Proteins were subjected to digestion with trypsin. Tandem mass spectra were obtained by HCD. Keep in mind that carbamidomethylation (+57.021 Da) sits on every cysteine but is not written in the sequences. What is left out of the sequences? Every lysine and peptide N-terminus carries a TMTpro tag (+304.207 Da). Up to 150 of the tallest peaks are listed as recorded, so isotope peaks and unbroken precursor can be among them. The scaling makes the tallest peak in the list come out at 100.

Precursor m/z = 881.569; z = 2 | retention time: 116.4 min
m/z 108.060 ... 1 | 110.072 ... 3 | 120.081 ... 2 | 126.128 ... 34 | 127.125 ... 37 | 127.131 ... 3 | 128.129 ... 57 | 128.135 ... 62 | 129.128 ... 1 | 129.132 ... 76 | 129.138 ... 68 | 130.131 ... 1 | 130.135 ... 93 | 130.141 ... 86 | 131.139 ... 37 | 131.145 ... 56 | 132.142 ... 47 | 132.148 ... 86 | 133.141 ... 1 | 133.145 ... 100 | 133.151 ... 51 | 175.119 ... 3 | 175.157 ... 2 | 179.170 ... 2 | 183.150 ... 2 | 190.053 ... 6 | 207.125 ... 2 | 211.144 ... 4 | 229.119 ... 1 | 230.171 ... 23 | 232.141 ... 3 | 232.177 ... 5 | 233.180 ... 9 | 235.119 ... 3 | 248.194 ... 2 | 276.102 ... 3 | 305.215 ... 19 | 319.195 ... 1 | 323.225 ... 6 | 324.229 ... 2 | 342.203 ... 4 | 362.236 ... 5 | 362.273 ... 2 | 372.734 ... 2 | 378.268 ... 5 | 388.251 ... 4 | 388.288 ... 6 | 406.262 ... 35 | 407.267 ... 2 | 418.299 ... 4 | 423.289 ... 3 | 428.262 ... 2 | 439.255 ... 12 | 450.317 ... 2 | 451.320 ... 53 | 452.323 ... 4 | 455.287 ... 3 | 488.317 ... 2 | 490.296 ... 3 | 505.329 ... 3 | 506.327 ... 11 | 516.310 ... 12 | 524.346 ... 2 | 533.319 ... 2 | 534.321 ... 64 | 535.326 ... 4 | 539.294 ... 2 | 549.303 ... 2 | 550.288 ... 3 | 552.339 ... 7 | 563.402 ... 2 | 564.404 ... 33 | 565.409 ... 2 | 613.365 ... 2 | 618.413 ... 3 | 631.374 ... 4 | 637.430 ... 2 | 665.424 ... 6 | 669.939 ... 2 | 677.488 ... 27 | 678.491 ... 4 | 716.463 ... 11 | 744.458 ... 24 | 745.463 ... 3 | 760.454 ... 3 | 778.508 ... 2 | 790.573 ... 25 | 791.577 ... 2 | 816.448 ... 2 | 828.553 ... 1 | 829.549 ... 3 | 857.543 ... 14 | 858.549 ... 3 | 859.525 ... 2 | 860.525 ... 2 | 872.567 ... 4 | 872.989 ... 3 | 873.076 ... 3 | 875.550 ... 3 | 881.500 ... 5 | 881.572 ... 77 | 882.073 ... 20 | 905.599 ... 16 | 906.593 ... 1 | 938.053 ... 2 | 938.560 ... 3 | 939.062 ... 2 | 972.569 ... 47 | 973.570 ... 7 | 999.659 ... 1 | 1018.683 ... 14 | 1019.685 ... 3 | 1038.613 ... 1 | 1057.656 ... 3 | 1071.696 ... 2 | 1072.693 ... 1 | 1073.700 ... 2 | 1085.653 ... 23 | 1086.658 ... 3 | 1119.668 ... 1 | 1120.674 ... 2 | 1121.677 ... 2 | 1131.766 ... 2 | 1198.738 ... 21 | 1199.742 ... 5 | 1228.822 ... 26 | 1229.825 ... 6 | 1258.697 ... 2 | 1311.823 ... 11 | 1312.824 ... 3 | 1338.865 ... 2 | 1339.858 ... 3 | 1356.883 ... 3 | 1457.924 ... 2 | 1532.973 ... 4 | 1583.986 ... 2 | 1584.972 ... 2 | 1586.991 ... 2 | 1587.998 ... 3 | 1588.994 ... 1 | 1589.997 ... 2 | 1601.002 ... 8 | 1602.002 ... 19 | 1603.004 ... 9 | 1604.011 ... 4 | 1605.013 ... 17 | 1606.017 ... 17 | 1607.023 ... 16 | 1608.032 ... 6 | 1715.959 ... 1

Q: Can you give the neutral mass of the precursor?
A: The calculation (m/z − 1.00728) × 2 returns 1761.123 Da.

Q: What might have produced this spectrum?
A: TQPILDILLK (0.99)

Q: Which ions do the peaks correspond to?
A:
133.15	reporter
130.14	reporter
132.15	reporter
130.14	reporter
881.57	precursor 2+
129.13	reporter
129.14	reporter
534.32	b2
128.14	reporter
128.13	reporter
131.15	reporter
451.32	y1
133.15	reporter
972.57	b6
132.14	reporter
131.14	reporter
127.13	reporter
406.26	b1
126.13	reporter
564.40	y2
677.49	y3
1228.82	y8
790.57	y4
744.46	b4
1085.65	b7
1198.74	b8
882.07	precursor 2+ 13C
305.22	cleaved tag
905.60	y5
1018.68	y6
857.54	b5
439.26	int. PILD
516.31	b2-H2O
716.46	a4
506.33	a2
1311.82	b9
552.34	int. PILDI
973.57	b6 13C
665.42	int. PILDIL
1229.83	y8 13C
1199.74	b8 13C
378.27	a1
631.37	b3
872.57	precursor-H2O 2+
342.20	int. ILD
211.14	int. PI
678.49	y3 13C
452.32	y1 13C
535.33	b2 13C
1057.66	a7
1086.66	b7 13C
1339.86	y9-NH3
1356.88	y9
127.13	reporter
873.08	precursor-H2O 2+ 13C
745.46	b4 13C
858.55	b5 13C
829.55	a5
455.29	int. ILDI
1019.69	y6 13C
1312.82	b9 13C
407.27	b1 13C
183.15	int. PI-CO
565.41	y2 13C
324.23	int. PIL
791.58	y4 13C
1131.77	y7
669.94	y9-H2O 2+
1338.87	y9-H2O
613.37	b3-H2O
130.13	reporter
229.12	int. LD
129.13	reporter
133.14	reporter